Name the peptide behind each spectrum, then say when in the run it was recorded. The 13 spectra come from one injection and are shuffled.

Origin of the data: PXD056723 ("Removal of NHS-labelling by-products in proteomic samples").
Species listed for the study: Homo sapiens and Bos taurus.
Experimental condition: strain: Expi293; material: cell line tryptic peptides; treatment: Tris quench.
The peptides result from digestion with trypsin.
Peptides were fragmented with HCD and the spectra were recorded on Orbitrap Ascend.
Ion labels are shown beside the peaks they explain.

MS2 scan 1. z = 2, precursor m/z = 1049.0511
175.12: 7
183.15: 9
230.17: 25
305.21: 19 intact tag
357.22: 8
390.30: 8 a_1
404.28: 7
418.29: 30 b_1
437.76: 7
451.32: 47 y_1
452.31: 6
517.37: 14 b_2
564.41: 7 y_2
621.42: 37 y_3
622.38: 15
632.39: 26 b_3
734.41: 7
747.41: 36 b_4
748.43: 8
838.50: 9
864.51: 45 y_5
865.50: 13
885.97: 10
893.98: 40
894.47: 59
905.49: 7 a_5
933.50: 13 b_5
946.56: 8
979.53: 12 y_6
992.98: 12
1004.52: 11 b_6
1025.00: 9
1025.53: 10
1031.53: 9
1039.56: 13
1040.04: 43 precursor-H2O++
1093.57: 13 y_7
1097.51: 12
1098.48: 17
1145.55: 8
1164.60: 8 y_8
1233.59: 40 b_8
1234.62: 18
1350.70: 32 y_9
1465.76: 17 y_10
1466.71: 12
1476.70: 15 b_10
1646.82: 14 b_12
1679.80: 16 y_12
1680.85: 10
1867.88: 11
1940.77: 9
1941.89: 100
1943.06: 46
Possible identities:
* [+304.2071]-IVDDWANDGWGLK[+304.2071] (confidence 99%)
Elution time: 76.1 minutes

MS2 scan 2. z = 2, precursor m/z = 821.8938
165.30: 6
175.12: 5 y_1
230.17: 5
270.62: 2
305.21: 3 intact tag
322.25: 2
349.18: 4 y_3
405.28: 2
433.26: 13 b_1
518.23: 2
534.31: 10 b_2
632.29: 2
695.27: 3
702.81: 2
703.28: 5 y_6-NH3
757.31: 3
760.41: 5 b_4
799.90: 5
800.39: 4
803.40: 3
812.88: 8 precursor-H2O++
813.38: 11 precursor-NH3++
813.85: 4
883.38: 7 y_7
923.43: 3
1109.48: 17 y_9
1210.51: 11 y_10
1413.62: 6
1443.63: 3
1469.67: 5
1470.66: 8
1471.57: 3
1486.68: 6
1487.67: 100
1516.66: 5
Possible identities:
* [+304.2071]-QTPEYQNESSR (confidence 99%)
Elution time: 26.5 minutes

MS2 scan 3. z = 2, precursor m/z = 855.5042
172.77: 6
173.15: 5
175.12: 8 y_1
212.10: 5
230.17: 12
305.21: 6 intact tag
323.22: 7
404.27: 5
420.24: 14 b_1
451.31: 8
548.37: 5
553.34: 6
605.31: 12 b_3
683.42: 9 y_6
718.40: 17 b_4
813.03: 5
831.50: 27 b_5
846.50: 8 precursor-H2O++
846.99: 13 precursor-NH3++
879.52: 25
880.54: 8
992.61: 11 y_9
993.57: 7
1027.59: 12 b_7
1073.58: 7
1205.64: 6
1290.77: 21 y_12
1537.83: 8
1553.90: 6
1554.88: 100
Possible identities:
* [+304.2071]-DGQILPVPNVVVR (confidence 99%)
Elution time: 68.0 minutes

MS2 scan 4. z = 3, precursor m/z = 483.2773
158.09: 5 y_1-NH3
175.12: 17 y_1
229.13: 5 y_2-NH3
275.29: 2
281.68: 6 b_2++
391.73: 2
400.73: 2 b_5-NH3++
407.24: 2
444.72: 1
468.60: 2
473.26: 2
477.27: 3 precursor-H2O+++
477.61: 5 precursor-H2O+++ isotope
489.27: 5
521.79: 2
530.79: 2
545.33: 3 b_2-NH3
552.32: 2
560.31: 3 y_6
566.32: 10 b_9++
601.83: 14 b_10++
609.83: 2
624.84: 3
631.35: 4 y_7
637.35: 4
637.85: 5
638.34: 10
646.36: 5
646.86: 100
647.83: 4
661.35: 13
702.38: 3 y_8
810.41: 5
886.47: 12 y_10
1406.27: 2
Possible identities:
* [+304.2071]-TRPSAAATAAAR (confidence 99%)
Elution time: 24.3 minutes

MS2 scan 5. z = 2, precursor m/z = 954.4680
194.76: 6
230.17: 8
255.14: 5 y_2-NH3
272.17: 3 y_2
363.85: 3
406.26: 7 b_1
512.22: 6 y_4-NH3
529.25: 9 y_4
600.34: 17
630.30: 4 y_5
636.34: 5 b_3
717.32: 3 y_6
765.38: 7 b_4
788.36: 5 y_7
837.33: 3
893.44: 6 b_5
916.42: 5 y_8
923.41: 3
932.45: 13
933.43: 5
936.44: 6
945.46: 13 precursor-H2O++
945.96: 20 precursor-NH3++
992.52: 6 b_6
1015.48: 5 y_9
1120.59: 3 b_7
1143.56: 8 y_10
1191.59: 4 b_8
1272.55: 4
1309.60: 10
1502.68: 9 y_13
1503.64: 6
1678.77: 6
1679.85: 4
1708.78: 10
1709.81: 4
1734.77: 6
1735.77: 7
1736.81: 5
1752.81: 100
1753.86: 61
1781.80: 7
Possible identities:
* [+304.2071]-TTEEQVQASTPC[+57.0215]PR (confidence 99%)
Elution time: 32.1 minutes

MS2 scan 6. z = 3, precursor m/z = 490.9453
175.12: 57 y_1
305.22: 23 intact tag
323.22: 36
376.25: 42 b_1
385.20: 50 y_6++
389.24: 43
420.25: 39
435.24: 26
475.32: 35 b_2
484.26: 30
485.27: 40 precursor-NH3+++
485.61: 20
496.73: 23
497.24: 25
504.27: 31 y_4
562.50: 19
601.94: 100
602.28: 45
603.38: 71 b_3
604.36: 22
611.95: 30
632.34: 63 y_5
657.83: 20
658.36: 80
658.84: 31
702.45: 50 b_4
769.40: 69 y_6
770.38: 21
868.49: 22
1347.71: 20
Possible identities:
* [+304.2071]-AVQVHQDTLR (confidence 99%)
Elution time: 32.2 minutes

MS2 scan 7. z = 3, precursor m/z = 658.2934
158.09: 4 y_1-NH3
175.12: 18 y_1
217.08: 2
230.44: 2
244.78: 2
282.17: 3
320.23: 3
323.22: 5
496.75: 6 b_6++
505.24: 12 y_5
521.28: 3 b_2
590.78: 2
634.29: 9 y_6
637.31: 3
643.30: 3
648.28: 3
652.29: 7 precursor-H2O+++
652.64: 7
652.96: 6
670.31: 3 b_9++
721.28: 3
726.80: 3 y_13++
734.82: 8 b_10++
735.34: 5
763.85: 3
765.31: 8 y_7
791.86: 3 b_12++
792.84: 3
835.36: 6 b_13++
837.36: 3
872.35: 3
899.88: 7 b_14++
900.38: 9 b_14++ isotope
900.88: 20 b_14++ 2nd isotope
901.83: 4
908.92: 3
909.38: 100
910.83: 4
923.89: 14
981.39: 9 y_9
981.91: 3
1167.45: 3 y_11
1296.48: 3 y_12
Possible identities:
* [+304.2071]-SEREGESEMEGGSER (confidence 99%)
Elution time: 24.5 minutes

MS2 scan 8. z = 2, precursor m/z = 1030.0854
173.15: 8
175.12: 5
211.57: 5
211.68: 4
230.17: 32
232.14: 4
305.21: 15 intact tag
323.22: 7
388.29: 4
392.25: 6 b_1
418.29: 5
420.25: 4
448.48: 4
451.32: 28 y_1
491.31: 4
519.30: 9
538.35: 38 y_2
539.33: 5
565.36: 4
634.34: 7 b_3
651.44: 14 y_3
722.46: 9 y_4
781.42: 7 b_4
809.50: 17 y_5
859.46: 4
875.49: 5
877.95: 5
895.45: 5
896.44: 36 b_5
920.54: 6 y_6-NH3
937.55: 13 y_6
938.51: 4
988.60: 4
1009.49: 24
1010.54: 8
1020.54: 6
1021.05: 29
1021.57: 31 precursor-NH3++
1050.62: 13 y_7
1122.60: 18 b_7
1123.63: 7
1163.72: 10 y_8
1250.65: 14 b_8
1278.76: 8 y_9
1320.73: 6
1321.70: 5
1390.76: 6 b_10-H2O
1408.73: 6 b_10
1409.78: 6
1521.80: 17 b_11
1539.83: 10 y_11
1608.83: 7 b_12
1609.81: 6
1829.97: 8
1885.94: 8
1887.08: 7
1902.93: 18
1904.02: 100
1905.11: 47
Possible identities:
* [+304.2071]-SQNFDILQSAISK[+304.2071] (confidence 99%)
Elution time: 70.0 minutes

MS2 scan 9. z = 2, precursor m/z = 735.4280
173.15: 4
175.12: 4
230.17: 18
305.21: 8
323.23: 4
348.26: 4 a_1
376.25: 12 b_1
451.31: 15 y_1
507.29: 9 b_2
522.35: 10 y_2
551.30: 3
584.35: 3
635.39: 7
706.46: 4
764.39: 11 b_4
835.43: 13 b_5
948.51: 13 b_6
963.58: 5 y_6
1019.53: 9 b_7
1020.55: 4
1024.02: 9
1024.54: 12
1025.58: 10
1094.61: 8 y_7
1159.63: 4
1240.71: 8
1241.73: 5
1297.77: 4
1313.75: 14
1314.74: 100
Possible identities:
* [+304.2071]-AMQEALAK[+304.2071] (confidence 99%)
Elution time: 47.5 minutes

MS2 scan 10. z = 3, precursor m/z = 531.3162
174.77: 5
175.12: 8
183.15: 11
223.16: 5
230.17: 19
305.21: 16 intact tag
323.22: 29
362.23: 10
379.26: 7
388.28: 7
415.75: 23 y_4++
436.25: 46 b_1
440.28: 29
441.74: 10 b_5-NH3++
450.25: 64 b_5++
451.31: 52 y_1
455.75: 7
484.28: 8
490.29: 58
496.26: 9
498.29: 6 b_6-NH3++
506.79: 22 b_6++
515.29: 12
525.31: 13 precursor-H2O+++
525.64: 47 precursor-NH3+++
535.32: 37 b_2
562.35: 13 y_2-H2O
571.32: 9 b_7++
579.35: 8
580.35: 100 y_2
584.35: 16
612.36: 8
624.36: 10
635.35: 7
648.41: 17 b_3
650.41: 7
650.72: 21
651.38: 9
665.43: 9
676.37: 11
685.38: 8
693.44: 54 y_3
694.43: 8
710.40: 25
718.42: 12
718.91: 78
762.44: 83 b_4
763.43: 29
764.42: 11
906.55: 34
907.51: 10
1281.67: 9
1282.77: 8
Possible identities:
* [+304.2071]-MVINHLEK[+304.2071] (confidence 99%)
Elution time: 47.7 minutes

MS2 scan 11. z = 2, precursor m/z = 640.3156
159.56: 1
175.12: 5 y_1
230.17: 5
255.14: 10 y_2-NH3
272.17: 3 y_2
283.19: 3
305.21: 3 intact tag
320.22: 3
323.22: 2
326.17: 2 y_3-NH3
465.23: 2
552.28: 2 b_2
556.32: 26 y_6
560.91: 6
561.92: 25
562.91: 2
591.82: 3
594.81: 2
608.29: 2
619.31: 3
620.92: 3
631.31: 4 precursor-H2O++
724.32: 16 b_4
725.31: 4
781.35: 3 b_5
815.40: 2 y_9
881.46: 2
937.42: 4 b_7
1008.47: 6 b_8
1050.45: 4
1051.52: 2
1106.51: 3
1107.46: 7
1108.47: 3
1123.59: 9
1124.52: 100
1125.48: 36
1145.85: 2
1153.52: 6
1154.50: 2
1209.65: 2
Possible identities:
* [+304.2071]-C[+57.0215]SGDGVGAPR (confidence 99%)
Elution time: 26.9 minutes

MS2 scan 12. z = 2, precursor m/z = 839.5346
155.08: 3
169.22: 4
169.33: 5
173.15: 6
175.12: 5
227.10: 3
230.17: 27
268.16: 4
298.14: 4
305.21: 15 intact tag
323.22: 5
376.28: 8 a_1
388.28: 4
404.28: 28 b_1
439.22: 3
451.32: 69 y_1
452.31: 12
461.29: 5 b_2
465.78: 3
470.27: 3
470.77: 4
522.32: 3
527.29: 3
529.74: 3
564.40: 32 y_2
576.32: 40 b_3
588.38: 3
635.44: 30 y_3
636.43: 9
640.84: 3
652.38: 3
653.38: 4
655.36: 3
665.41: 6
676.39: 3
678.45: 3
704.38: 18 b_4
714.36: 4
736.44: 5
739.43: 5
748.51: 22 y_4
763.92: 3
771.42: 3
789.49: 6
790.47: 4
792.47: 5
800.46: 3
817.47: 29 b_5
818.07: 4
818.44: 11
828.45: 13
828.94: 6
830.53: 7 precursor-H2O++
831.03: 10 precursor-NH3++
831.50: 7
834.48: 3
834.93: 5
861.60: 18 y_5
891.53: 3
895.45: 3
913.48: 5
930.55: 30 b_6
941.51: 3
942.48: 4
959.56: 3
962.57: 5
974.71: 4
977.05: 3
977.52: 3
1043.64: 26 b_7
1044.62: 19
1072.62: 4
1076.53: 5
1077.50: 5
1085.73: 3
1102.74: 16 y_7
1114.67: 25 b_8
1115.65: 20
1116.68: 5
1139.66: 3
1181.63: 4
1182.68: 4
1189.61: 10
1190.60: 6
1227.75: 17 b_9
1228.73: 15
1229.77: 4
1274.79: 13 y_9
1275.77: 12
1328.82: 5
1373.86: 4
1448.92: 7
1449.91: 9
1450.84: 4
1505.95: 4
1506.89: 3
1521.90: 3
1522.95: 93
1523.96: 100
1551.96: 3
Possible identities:
* [+304.2071]-VGDQILLAIK[+304.2071] (confidence 99%)
Elution time: 77.9 minutes

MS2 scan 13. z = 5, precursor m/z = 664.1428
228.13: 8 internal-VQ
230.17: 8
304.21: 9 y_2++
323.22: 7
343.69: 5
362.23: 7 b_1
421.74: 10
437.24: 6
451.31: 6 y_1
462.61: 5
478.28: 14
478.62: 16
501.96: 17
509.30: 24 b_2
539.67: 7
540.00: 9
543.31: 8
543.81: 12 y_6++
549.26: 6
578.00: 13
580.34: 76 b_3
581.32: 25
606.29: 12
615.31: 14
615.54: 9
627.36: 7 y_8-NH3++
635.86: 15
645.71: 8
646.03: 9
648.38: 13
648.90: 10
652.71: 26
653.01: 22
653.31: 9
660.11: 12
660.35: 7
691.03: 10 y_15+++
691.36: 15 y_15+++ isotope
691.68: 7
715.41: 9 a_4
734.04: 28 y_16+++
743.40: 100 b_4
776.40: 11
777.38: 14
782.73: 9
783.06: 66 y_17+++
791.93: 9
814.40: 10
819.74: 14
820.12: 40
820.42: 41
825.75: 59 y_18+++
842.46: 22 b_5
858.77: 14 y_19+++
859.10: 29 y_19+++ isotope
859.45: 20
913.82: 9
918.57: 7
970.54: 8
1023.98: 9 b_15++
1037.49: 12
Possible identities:
* [+304.2071]-GFAYVQFEDVRDAEDALHNLDRK[+304.2071] (confidence 99%)
Elution time: 72.2 minutes